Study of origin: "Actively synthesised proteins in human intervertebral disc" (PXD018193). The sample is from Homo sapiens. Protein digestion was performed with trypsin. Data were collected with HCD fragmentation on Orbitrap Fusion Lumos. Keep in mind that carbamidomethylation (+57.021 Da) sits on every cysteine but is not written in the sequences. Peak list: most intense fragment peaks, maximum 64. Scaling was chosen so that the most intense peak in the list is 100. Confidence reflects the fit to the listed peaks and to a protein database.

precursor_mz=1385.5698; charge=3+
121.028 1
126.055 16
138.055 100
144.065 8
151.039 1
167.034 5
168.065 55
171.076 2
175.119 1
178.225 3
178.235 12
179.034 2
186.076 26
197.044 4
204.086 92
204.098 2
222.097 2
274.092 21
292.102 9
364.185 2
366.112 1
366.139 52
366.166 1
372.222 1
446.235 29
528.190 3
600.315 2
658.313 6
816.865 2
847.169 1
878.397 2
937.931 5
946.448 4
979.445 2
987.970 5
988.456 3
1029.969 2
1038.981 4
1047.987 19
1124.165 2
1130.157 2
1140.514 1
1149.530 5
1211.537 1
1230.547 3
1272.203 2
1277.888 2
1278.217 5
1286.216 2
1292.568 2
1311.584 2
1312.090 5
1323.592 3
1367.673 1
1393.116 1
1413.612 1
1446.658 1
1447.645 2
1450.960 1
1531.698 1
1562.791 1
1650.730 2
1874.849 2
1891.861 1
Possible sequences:
* TVYVHANQTGYPDPSSR plus an N-glycan near 2263 Da; its composition is open, 0.90
Fragment matches:
121.028 1 none
126.055 16 none
138.055 100 ox HexNAc fragment
144.065 8 ox HexNAc fragment
151.039 1 none
167.034 5 none
168.065 55 ox HexNAc-2H2O
171.076 2 none
175.119 1 y1
178.225 3 none
178.235 12 none
179.034 2 none
186.076 26 ox HexNAc-H2O
197.044 4 none
204.086 92 ox HexNAc
204.098 2 none
222.097 2 none
274.092 21 ox NeuAc-H2O
292.102 9 ox NeuAc
364.185 2 b3
366.112 1 none
366.139 52 ox HexHexNAc
366.166 1 none
372.222 1 none
446.235 29 y4
528.190 3 ox Hex2HexNAc
600.315 2 b5
658.313 6 y6
816.865 2 none
847.169 1 none
878.397 2 y8
937.931 5 none
946.448 4 Y0++
979.445 2 y9
987.970 5 none
988.456 3 none
1029.969 2 none
1038.981 4 none
1047.987 19 Y1++
1124.165 2 none
1130.157 2 none
1140.514 1 none
1149.530 5 Y2++
1211.537 1 none
1230.547 3 Y3++
1272.203 2 none
1277.888 2 none
1278.217 5 none
1286.216 2 none
1292.568 2 none
1311.584 2 Y4++
1312.090 5 Y4++ isotope
1323.592 3 none
1367.673 1 none
1393.116 1 none
1413.612 1 none
1446.658 1 b13
1447.645 2 none
1450.960 1 none
1531.698 1 none
1562.791 1 none
1650.730 2 none
1874.849 2 none
1891.861 1 none